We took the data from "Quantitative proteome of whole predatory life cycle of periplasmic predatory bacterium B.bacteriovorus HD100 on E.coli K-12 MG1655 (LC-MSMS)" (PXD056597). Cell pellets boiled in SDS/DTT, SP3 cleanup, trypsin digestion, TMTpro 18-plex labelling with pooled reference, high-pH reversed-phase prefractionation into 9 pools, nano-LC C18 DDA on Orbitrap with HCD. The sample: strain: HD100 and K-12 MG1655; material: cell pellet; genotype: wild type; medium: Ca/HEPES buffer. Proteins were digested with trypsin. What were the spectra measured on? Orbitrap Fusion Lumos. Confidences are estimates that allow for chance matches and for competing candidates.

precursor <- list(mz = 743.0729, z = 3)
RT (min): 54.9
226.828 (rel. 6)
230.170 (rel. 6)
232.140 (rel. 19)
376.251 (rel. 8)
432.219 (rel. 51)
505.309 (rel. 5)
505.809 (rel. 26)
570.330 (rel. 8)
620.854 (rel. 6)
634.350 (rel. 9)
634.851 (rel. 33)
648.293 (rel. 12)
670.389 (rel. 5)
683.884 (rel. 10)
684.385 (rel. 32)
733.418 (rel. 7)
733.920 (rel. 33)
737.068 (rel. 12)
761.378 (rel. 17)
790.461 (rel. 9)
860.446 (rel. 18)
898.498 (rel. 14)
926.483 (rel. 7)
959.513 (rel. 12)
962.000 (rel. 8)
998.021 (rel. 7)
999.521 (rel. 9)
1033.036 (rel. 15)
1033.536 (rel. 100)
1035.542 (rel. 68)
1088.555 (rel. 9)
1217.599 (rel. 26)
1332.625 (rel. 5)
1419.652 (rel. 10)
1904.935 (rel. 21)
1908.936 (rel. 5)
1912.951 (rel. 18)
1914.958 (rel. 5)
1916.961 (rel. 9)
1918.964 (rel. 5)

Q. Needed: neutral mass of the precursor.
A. 2226.197 Da, obtained as 3 × (m/z − 1.00728).

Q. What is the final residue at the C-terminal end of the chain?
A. Arginine, written R.

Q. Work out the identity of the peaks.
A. y2 (232.14), b1 (376.25), y4 (432.22), b4²⁺ (505.81), b5²⁺ (570.33), b6²⁺ (634.85), y6 (648.29), b7²⁺ (684.39), b8²⁺ (733.92), precursor-H2O³⁺ (737.07), y7 (761.38), b9²⁺ (790.46), y8 (860.45), b11²⁺ (898.50), y14²⁺ (926.48), y9 (959.51), y10 (1088.56), y11 (1217.60), y12 (1332.63), y13 (1419.65)

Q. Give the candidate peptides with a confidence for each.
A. [TMTpro]-AK[TMTpro]SDEEVVLTDAEGR
Estimated probability: 0.99